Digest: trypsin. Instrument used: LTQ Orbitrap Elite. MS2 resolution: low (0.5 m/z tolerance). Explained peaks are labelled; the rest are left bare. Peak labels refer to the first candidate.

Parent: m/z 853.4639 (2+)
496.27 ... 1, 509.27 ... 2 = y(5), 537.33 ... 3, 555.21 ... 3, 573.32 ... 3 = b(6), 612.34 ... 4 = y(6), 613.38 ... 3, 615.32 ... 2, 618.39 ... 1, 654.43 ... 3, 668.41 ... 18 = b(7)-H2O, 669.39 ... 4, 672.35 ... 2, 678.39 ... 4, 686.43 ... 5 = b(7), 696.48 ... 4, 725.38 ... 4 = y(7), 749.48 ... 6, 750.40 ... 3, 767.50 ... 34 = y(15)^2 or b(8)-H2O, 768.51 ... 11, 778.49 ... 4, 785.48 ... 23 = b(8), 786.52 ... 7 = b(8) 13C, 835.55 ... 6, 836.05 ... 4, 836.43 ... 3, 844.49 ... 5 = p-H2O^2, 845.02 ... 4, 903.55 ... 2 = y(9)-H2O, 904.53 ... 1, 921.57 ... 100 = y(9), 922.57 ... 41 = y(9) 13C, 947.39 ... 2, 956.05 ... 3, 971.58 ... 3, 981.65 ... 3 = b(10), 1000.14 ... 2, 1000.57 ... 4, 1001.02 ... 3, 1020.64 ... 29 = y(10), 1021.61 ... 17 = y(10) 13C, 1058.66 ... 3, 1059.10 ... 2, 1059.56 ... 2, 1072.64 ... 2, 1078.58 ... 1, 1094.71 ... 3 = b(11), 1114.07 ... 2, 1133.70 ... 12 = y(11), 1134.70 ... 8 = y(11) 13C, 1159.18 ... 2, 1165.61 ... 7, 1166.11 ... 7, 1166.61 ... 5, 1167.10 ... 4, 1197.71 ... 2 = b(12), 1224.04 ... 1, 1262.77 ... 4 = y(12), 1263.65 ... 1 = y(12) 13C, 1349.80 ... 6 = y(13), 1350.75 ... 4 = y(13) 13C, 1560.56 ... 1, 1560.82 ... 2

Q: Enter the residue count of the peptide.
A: Residues: 17.

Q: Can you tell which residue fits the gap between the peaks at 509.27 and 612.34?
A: Observed 103.07, residue mass 103.01, matched to cysteine (C).

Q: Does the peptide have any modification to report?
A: No, none.

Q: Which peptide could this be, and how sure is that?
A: ATIASELVPVLCGSAFK
Est. probability: 0.99
Other possibilities: n/a